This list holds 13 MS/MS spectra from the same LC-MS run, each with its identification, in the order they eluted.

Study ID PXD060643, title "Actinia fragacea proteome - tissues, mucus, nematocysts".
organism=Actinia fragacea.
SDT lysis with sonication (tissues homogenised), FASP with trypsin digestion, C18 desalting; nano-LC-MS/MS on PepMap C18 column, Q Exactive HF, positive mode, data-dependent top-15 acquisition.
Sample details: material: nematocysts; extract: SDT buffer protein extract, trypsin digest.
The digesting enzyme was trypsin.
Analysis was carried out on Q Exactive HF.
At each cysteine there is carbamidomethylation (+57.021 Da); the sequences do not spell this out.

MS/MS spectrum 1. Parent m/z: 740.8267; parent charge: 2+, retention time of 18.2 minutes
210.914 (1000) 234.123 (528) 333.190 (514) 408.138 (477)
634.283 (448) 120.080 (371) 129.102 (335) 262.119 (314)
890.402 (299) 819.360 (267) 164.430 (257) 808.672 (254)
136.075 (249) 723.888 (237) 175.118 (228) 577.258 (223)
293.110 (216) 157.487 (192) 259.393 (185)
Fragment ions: 234.123 a2 | 634.283 y6 | 120.080 Imm-F | 129.102 y1-H2O | 262.119 b2 | 890.402 y9 | 819.360 y8 | 577.258 y5
Ranking:
- NFNTNAGQGPDM[+15.9949]AK (prob. 90%)
Monoisotopic mass: 1479.6412 Da
Cleavages seen: 5 of 13
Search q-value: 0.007
Order not shown by the fragments: N1-F2, N3-N5, G7-Q8, P10-K14

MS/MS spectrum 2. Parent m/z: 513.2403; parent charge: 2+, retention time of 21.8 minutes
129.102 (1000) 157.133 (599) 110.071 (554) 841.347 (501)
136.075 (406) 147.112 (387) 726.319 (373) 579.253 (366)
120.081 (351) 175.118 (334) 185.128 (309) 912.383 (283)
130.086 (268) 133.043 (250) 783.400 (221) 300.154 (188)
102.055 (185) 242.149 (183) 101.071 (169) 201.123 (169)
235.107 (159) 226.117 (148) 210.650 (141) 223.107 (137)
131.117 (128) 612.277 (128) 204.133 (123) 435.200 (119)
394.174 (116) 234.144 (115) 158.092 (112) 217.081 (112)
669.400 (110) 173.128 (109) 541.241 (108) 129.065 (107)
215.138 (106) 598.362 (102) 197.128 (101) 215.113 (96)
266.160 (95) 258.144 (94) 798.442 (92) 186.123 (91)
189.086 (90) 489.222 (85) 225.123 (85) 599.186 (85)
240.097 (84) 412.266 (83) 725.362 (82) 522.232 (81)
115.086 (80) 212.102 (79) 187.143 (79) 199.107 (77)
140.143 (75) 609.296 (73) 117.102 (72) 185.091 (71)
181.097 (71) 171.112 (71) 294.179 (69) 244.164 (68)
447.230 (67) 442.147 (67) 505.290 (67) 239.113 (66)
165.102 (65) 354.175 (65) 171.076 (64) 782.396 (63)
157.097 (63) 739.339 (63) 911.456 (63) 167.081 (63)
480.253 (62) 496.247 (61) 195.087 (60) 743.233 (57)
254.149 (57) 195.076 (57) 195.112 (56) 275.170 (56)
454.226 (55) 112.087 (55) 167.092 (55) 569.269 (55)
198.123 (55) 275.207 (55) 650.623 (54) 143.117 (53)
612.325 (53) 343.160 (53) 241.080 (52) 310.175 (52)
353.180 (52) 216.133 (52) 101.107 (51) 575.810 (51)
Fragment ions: 129.102 y1-H2O | 157.133 a2 | 841.347 y7 | 147.112 y1 | 726.319 y6 | 579.253 y5 | 120.081 Imm-F | 185.128 b2 | 912.383 y8 | 130.086 y1-NH3 | 133.043 Imm-C(cam) | 300.154 b3 | 101.071 Imm-Q | 435.200 y3 | 258.144 y2-NH3 | 522.232 y4 | 275.170 y2 | 101.107 Imm-K
Ranking:
- LADFGSCQK (prob. 99%)
Monoisotopic mass: 1024.4648 Da
Cleavages seen: 8 of 8
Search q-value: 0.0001
Order not shown by the fragments: none

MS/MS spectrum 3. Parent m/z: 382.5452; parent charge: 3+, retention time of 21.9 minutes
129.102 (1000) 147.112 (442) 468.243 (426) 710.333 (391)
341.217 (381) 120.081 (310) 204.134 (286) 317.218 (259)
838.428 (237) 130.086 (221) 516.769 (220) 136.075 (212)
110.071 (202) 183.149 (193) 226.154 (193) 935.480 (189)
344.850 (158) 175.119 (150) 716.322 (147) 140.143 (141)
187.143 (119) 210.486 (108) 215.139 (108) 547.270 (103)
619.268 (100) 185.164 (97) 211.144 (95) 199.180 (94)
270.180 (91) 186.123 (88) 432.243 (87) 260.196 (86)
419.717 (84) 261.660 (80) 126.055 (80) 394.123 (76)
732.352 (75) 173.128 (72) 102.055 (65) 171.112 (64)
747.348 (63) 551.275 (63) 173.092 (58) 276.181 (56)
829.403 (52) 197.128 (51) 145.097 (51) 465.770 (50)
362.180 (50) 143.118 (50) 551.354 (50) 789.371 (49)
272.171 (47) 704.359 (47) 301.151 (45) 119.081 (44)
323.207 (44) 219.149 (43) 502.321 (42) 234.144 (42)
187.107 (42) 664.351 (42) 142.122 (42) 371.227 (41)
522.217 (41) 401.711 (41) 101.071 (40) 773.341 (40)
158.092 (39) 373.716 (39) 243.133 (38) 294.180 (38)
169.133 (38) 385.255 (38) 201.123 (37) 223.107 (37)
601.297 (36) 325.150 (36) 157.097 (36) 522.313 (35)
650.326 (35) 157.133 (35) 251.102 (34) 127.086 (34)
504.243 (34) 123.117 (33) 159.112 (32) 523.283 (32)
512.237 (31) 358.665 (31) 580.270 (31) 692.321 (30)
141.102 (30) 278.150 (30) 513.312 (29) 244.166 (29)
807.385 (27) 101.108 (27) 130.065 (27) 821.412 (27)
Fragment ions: 129.102 y1-H2O | 147.112 y1 | 468.243 y8^2 | 710.333 y6 | 204.134 y2 | 317.218 y3 | 838.428 y7 | 130.086 y1-NH3 | 516.769 y9^2 | 136.075 Imm-Y | 183.149 a2 | 935.480 y8 | 344.850 y9^3 | 716.322 internal PPKYDD | 547.270 y5 | 619.268 internal PKYDD | 211.144 b2 | 186.123 y2-H2O | 432.243 y4 | 419.717 y7^2 | 394.123 internal YDD | 732.352 internal PKYDDL | 829.403 b7 | 323.207 internal PPK | 187.107 y2-NH3 | 522.217 internal KYDD | 601.297 internal PPKYD | 504.243 internal PKYD | 159.112 y3^2 | 692.321 y6-H2O | 101.108 Imm-K
Ranking:
- IPPKYDDLGK (prob. 99%)
Monoisotopic mass: 1144.6128 Da
Cleavages seen: 9 of 9
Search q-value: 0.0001
Order not shown by the fragments: none

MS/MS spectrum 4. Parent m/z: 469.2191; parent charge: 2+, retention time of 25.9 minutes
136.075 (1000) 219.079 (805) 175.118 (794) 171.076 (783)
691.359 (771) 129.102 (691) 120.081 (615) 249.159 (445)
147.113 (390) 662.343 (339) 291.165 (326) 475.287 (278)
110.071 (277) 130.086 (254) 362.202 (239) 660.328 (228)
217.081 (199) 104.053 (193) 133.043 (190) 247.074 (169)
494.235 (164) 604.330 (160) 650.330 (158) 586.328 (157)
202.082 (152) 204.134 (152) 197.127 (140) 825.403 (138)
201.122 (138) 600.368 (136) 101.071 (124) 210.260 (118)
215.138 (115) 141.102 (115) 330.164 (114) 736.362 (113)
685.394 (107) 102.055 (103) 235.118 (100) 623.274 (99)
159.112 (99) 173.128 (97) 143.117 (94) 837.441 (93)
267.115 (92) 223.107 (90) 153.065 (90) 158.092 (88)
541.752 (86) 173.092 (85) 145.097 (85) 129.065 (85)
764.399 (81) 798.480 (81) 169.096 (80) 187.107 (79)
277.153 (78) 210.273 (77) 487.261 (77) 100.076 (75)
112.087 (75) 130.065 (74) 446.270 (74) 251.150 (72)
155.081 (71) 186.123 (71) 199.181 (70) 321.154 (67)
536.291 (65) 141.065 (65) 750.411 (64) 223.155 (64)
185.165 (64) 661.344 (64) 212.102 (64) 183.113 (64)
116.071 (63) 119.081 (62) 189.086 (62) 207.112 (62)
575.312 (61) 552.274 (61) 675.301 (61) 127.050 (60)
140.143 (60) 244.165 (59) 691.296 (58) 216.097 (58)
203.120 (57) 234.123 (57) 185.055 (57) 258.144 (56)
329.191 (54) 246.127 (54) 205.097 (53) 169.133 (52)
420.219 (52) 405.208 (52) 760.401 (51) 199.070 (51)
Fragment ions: 219.079 a2 | 691.359 y7 | 129.102 y1-H2O | 147.113 y1 | 291.165 y3 | 475.287 y5 | 130.086 y1-NH3 | 362.202 y4 | 104.053 Imm-M | 247.074 b2 | 604.330 y6 | 204.134 y2 | 330.164 internal SEL | 102.055 Imm-E | 173.092 y4-NH3^2 | 187.107 y2-NH3 | 186.123 y2-H2O
Ranking:
- DMSELASGK (prob. 99%)
Monoisotopic mass: 936.4222 Da
Cleavages seen: 7 of 8
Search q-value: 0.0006
Order not shown by the fragments: D1-M2
Likely also present: TNCPHIVVGTPGR, charge 3, m/z 469.91; its peaks: 175.118 y1 | 216.097 b2 | 329.191 y3 | 487.261 y5 | 586.328 y6 | 685.394 y7 | 798.480 y8

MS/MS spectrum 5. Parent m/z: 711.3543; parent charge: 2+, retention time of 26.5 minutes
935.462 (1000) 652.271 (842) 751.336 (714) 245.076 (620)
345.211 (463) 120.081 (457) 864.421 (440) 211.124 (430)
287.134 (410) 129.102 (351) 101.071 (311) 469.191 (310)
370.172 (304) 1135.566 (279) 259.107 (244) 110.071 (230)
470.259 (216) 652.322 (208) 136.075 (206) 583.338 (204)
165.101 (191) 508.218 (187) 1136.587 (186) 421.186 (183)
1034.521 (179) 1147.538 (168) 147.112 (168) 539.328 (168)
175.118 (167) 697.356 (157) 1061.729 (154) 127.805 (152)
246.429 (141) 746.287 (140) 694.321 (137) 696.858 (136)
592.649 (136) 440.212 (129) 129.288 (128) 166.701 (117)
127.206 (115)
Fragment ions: 935.462 y10 | 652.271 y7 | 751.336 y8 | 864.421 y9 | 287.134 b3 | 129.102 y1-H2O | 101.071 Imm-Q | 370.172 b4-H2O | 1135.566 y12 | 652.322 y14-NH3^2 | 508.218 y5 | 421.186 y4 | 1034.521 y11 | 147.112 y1
Ranking:
- TGQTVALVGSSGCGK (prob. 99%)
Monoisotopic mass: 1420.6980 Da
Cleavages seen: 9 of 14
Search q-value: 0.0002
Order not shown by the fragments: T1-Q3, G9-S10, G12-G14

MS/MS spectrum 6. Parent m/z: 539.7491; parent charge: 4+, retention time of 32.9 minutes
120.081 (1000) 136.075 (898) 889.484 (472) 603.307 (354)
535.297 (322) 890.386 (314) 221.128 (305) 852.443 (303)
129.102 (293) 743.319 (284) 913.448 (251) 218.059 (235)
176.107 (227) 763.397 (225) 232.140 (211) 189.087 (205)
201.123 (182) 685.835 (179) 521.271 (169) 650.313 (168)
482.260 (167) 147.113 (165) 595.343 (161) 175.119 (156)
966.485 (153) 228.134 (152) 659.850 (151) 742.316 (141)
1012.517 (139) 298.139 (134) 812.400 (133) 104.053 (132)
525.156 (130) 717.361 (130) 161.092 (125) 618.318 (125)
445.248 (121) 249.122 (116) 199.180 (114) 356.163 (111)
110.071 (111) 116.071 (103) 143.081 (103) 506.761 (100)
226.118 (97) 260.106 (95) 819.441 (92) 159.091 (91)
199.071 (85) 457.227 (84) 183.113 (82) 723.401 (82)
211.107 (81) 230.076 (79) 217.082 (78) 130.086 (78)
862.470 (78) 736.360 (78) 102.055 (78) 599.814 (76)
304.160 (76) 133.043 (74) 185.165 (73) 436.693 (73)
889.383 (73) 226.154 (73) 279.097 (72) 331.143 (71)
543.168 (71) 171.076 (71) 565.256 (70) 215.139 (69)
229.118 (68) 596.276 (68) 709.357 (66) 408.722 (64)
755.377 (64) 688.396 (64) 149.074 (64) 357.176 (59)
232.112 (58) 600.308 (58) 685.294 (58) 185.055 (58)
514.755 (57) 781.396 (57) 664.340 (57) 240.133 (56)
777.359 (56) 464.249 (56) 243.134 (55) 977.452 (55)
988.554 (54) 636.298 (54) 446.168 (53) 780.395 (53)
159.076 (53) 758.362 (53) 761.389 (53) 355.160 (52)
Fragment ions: 136.075 Imm-Y | 889.484 y8 | 603.307 y11^2 | 535.297 y5 | 129.102 y1-H2O | 147.113 y1 | 659.850 y12^2 | 717.361 y13^2 | 445.248 y8^2 | 110.071 Imm-H | 230.076 b2 | 130.086 y1-NH3 | 102.055 Imm-E | 133.043 Imm-C(cam) | 331.143 internal IGC | 543.168 b6-NH3 | 664.340 y6 | 988.554 y9 | 446.168 internal DIGC
Ranking:
- DNGDGTYDIGCVPKEPGPHK (prob. 90%)
Monoisotopic mass: 2154.9640 Da
Cleavages seen: 9 of 19
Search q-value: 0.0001
Order not shown by the fragments: D1-N2, G3-Y7, G10-C11, P13-K14, P16-H19

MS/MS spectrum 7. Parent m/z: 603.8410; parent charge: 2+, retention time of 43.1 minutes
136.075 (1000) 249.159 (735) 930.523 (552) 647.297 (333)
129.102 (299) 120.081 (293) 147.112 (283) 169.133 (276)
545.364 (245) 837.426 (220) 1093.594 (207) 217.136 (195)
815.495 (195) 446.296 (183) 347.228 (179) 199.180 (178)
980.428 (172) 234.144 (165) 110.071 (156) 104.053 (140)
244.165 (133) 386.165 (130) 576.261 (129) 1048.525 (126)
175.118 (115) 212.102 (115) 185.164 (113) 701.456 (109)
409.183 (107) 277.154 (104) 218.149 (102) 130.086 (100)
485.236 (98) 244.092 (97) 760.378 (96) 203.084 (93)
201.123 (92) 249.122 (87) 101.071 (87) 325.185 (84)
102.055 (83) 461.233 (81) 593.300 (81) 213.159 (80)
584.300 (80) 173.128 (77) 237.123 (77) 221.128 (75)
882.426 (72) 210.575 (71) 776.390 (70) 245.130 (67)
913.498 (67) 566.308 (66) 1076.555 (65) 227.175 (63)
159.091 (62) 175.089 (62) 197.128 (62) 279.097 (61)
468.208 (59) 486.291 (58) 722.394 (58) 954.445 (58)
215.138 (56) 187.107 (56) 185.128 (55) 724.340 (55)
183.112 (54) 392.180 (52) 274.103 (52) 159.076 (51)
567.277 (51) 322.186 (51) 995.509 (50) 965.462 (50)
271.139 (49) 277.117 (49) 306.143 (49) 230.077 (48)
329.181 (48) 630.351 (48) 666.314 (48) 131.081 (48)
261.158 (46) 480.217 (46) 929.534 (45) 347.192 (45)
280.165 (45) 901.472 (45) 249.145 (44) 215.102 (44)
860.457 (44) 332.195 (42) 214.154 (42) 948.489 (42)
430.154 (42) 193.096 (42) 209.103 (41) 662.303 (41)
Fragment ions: 136.075 Imm-Y | 249.159 a2 | 930.523 y9 | 129.102 y1-H2O | 147.112 y1 | 545.364 y5 | 1093.594 y10 | 815.495 y8 | 446.296 y4 | 347.228 y3 | 234.144 y2 | 386.165 internal DNGV | 701.456 y7 | 277.154 b2 | 130.086 y1-NH3 | 913.498 y9-NH3 | 1076.555 y10-NH3 | 392.180 b3 | 271.139 internal NGV | 860.457 b8
Ranking:
- IYDNGVVVLSK (prob. 99%)
Monoisotopic mass: 1205.6656 Da
Cleavages seen: 9 of 10
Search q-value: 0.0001
Order not shown by the fragments: G5-V6

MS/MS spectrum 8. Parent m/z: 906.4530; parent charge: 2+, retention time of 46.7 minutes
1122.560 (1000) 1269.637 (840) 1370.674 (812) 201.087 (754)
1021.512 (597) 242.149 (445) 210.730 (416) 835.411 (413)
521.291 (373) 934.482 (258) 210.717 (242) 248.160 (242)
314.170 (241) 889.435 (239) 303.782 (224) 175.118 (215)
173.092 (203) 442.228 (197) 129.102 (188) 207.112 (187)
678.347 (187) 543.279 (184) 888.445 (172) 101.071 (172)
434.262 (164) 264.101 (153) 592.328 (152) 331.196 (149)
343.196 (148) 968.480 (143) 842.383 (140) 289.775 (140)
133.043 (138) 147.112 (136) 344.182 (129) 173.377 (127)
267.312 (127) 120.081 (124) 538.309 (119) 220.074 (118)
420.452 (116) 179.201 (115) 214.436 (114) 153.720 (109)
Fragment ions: 1122.560 y11 | 1269.637 y12 | 1370.674 y13 | 201.087 b2 | 1021.512 y10 | 242.149 internal LQ | 835.411 y8 | 521.291 y5 | 934.482 y9 | 248.160 y2 | 314.170 b3 | 173.092 a2 | 442.228 b4 | 129.102 y1-H2O | 543.279 b5 | 101.071 Imm-Q | 434.262 y4 | 592.328 y6 | 343.196 internal LQT | 147.112 y1 | 120.081 Imm-F
Ranking:
- AELQTFTSVNEASSVTK (prob. 99%)
Monoisotopic mass: 1810.8949 Da
Cleavages seen: 13 of 16
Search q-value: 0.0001
Order not shown by the fragments: A1-E2, N10-E11, S14-V15

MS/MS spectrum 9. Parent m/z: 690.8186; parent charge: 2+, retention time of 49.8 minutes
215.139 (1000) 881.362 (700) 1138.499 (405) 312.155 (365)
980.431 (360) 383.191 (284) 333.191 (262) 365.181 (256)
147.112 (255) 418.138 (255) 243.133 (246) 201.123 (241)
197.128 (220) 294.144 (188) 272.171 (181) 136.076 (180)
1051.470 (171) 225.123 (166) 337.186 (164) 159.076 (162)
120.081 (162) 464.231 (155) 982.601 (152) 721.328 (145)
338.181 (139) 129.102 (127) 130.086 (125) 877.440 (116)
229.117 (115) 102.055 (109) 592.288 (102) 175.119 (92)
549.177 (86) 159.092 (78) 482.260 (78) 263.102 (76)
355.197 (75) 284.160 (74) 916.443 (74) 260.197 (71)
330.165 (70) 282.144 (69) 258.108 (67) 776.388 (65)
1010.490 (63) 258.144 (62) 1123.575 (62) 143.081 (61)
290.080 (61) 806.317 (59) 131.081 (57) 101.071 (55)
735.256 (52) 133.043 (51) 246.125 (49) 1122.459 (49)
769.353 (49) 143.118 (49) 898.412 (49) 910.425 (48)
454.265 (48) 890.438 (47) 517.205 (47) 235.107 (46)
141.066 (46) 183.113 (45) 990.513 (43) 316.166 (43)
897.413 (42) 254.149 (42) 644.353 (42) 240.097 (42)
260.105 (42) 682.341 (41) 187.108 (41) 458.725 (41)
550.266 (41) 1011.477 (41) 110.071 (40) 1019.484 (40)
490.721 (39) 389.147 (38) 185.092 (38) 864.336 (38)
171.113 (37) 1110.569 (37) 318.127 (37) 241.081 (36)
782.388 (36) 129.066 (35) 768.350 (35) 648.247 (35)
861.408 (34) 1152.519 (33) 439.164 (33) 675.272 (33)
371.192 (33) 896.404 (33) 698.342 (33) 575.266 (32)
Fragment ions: 215.139 a2 | 881.362 y6 | 1138.499 y9 | 312.155 b3-H2O | 980.431 y7 | 383.191 b4-H2O | 333.191 y2 | 147.112 y1 | 418.138 internal CEQ | 243.133 b2 | 201.123 internal LS | 1051.470 y8 | 225.123 b2-H2O | 159.076 internal SA | 464.231 y3 | 721.328 y5 | 129.102 y1-H2O | 130.086 y1-NH3 | 102.055 a1 | 592.288 y4 | 549.177 internal CEQM | 159.092 Imm-W | 482.260 b5-H2O | 330.165 b3 | 258.108 internal EQ | 258.144 internal SAV | 290.080 internal CE | 131.081 internal SA-CO | 101.071 Imm-Q | 133.043 Imm-C(cam) | 143.118 internal AV-CO | 517.205 internal VCEQ | 141.066 internal SA-H2O | 183.113 internal LS-H2O | 316.166 y2-NH3 | 240.097 internal EQ-H2O | 260.105 internal VC | 490.721 y7^2 | 389.147 internal VCE | 864.336 y6-NH3 | 171.113 internal AV | 318.127 internal MW | 575.266 y4-NH3
Ranking:
- ELSAVCEQMWK (prob. 99%)
Monoisotopic mass: 1379.6214 Da
Cleavages seen: 9 of 10
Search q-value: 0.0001
Order not shown by the fragments: E1-L2

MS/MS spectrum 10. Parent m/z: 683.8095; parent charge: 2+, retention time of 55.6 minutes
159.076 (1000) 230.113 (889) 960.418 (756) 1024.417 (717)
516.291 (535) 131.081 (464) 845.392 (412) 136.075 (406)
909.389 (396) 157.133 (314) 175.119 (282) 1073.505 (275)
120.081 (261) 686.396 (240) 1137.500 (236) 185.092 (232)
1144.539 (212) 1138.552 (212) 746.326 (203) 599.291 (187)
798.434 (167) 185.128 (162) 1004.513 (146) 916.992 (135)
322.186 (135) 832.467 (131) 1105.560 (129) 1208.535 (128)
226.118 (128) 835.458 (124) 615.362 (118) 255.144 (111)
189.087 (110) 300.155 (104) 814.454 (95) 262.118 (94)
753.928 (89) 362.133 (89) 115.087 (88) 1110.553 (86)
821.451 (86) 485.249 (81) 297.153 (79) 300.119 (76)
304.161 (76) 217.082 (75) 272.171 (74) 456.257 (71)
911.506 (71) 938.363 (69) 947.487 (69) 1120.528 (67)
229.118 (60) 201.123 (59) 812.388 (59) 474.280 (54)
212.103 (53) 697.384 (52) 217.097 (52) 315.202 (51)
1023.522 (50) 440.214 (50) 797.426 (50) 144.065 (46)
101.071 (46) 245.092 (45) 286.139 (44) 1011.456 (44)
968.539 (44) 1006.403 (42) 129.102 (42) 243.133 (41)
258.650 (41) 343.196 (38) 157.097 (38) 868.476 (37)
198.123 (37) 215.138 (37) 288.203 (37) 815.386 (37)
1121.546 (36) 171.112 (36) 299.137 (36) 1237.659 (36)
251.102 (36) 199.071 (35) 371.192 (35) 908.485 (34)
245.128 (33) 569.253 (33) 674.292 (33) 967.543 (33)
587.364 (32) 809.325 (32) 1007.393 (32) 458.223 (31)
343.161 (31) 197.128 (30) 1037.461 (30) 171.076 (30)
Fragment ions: 159.076 b2 | 230.113 b3 | 960.418 y7-CH4SO | 1024.417 y7 | 131.081 a2 | 845.392 y6-CH4SO | 136.075 Imm-Y | 909.389 y6 | 157.133 internal AL-CO | 175.119 y1 | 1073.505 y8-CH4SO | 120.081 Imm-F | 1137.500 y8 | 1144.539 y9-CH4SO | 746.326 y5 | 599.291 y4 | 185.128 internal AL | 322.186 y2 | 1208.535 y9 | 300.155 internal ALD | 485.249 y3 | 229.118 internal LD | 201.123 internal LD-CO | 212.103 b3-H2O | 315.202 a4 | 440.214 b5-H2O | 1006.403 y7-H2O | 343.196 b4 | 371.192 internal AALD | 569.253 y8^2 | 1007.393 y7-NH3 | 458.223 b5
Ranking:
- SAALDYM[+15.9949]NYFR (prob. 99%)
Monoisotopic mass: 1365.6023 Da
Cleavages seen: 9 of 10
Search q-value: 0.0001
Order not shown by the fragments: S1-A2

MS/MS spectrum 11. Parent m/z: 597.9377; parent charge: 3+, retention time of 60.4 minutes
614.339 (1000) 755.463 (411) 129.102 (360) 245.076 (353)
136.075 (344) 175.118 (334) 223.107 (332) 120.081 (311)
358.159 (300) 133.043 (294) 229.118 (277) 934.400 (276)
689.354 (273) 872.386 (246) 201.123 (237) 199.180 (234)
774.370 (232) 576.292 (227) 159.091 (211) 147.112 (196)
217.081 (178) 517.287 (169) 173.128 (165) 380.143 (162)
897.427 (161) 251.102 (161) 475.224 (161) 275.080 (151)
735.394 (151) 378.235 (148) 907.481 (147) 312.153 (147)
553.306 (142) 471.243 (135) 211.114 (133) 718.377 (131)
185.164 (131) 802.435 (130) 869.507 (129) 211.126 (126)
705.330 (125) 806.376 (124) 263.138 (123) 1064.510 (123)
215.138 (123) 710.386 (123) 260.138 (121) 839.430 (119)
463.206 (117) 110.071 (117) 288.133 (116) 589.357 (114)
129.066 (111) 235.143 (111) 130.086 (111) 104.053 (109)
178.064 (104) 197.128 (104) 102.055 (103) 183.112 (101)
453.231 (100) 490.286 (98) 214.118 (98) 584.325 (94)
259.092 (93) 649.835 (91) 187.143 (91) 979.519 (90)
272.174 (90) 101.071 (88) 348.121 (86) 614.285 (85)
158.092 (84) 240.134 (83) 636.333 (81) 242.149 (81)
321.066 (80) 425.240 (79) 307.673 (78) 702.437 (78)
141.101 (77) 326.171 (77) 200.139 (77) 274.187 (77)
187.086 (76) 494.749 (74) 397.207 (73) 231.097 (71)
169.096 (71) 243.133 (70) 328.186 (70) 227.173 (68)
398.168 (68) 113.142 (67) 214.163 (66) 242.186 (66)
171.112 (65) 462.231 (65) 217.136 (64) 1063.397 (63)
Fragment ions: 614.339 y5 | 245.076 b2 | 175.118 y1 | 358.159 b3 | 133.043 Imm-C(cam) | 934.400 y7 | 774.370 y6 | 159.091 Imm-W | 217.081 a2 | 517.287 y4 | 471.243 b4 | 102.055 a1 | 453.231 b4-H2O | 584.325 b5 | 158.092 y1-NH3 | 307.673 y5^2 | 274.187 y2
Ranking:
- EDILINCCCPGWVR (prob. 99%)
Monoisotopic mass: 1790.7902 Da
Cleavages seen: 10 of 13
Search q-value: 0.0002
Order not shown by the fragments: E1-D2, N6-C7, G11-W12

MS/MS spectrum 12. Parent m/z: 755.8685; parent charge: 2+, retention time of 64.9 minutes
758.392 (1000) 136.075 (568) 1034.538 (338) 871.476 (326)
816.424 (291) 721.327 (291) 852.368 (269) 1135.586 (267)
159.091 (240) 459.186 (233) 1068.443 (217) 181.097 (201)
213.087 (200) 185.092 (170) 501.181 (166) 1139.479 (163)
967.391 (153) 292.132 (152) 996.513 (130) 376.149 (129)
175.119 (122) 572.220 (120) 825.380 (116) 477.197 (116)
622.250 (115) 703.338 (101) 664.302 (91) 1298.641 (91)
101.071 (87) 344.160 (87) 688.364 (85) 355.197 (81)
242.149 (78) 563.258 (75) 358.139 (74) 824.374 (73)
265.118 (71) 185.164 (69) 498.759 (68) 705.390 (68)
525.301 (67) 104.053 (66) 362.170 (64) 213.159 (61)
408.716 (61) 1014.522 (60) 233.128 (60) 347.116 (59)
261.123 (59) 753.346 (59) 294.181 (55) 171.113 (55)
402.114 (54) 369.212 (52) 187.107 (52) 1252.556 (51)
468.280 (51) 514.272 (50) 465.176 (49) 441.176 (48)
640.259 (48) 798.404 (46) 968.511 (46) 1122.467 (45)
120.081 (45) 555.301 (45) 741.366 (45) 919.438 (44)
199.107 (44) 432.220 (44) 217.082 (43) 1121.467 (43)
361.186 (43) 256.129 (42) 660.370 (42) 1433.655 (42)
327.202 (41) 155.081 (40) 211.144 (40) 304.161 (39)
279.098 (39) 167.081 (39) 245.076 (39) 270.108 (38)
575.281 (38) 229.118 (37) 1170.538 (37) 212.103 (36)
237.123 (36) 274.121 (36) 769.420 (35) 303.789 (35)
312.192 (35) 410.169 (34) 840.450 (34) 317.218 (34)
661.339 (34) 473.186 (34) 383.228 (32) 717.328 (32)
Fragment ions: 758.392 y7 | 136.075 Imm-Y | 1034.538 y9 | 871.476 y8 | 1135.586 y10 | 459.186 b4-H2O | 213.087 b2 | 185.092 a2 | 376.149 b3 | 175.119 y1 | 477.197 b4 | 622.250 b5-H2O | 1298.641 y11 | 101.071 Imm-Q | 344.160 internal PYT-H2O | 358.139 b3-H2O | 265.118 internal YT | 362.170 internal PYT | 233.128 internal PY-CO | 261.123 internal PY | 753.346 b6 | 514.272 y5 | 640.259 b5 | 120.081 Imm-F | 741.366 y7-NH3 | 155.081 internal GP | 237.123 internal YT-CO | 661.339 y6
Ranking:
- DPYTYLPFGQGPR (prob. 99%)
Monoisotopic mass: 1509.7252 Da
Cleavages seen: 8 of 12
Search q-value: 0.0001
Order not shown by the fragments: D1-P2, G9-P12
Likely also present: IPSAVGYQPTLATDMGTMQER, charge 3, m/z 756.03; its peaks: 211.144 b2 | 304.161 y2 | 369.212 b4 | 432.220 y3 | 468.280 b5 | 525.301 b6 | 563.258 y4 | 664.302 y5 | 688.364 b7 | 721.327 y6 | 816.424 b8 | 852.368 y7 | 967.391 y8 | 1014.522 b10 | 1068.443 y9 | 1139.479 y10 | 1252.556 y11

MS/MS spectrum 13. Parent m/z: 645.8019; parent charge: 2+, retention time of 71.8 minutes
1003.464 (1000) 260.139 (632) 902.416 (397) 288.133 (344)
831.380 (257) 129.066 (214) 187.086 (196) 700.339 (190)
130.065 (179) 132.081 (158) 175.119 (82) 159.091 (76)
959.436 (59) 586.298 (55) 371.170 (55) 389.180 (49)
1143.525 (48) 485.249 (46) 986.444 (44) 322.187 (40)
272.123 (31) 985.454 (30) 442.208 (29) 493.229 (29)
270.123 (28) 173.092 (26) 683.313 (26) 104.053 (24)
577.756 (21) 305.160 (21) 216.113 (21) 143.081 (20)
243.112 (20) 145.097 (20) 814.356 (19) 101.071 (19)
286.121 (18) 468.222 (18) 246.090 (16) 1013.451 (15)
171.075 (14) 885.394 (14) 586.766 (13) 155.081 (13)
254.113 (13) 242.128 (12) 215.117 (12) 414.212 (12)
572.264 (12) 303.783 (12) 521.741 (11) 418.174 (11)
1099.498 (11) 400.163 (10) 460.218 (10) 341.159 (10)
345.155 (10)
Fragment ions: 1003.464 y8 | 260.139 a2 | 902.416 y7 | 288.133 b2 | 831.380 y6 | 700.339 y5 | 175.119 y1 | 159.091 Imm-W | 586.298 y4 | 371.170 b3-H2O | 389.180 b3 | 485.249 y3 | 986.444 y8-NH3 | 322.187 y2 | 985.454 y8-H2O | 442.208 b4-H2O | 493.229 y8-H2O^2 | 270.123 b2-H2O | 173.092 internal TA | 683.313 y5-NH3 | 104.053 Imm-M | 305.160 y2-NH3 | 145.097 internal TA-CO | 814.356 y6-NH3 | 468.222 y3-NH3 | 246.090 internal MN | 885.394 y7-NH3 | 586.766 y9-NH3^2 | 155.081 internal TA-H2O | 418.174 internal TAMN | 460.218 b4
Ranking:
- TWTAMNTYFR (prob. 99%)
Monoisotopic mass: 1289.5863 Da
Cleavages seen: 8 of 9
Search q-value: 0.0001
Order not shown by the fragments: T1-W2